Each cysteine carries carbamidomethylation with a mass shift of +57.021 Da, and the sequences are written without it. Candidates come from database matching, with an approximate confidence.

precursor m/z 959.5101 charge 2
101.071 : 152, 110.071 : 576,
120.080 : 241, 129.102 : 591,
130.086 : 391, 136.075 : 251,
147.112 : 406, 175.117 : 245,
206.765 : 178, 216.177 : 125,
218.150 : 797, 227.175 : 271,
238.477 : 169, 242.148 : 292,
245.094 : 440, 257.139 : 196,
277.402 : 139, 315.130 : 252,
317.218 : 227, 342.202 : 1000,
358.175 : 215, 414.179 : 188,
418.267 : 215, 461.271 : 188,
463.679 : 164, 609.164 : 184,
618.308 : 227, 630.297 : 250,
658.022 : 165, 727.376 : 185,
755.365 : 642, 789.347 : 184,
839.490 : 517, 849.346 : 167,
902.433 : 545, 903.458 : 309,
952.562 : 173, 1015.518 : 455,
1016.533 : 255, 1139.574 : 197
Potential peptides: no confident match

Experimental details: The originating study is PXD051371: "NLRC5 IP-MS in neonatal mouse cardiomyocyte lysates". Species of origin: Mus musculus. The proteins were cleaved with trypsin. Tandem mass spectra were obtained on Q Exactive HF by means of HCD fragmentation.